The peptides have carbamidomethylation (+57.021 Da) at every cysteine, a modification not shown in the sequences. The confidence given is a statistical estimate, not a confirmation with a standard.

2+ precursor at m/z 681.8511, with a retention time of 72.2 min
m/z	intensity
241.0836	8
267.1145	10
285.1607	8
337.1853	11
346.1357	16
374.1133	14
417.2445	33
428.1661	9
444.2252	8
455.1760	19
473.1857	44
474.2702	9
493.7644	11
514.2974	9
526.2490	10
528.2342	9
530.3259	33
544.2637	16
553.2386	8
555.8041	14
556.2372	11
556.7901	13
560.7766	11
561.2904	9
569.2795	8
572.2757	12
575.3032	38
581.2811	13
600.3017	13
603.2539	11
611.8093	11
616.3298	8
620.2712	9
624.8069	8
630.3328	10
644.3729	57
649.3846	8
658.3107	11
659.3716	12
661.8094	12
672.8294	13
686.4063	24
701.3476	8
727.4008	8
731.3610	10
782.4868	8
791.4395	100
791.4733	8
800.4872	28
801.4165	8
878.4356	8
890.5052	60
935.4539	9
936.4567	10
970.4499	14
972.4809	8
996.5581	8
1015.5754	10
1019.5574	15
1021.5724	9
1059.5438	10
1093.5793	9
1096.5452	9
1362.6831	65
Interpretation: VDEEVFNLIER
Probability correct: 0.99
Formula: C60H95N15O21; Error: +3.6 ppm; Explained intensity: 43%; Backbone bonds with an ion: 7 of 10; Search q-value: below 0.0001; Organism: Flavobacterium johnsoniae; Stretches of unproven order: V1-E3, E10-R11
Ions assigned:
791.4395  y6
1362.6831  precursor
890.5052  y7
644.3729  y5
473.1857  b4
417.2445  y3
530.3259  y4
455.1760  b4-H2O
1019.5574  y8
1059.5438  b9
474.2702  int. VFNL

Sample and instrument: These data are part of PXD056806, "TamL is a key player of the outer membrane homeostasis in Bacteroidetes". Species: Flavobacterium johnsoniae. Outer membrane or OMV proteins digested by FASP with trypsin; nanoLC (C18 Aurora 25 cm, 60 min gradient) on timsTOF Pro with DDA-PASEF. Sample conditions: medium: CYE medium. Proteins were subjected to digestion with trypsin. The experiment used timsTOF Pro as its mass spectrometer.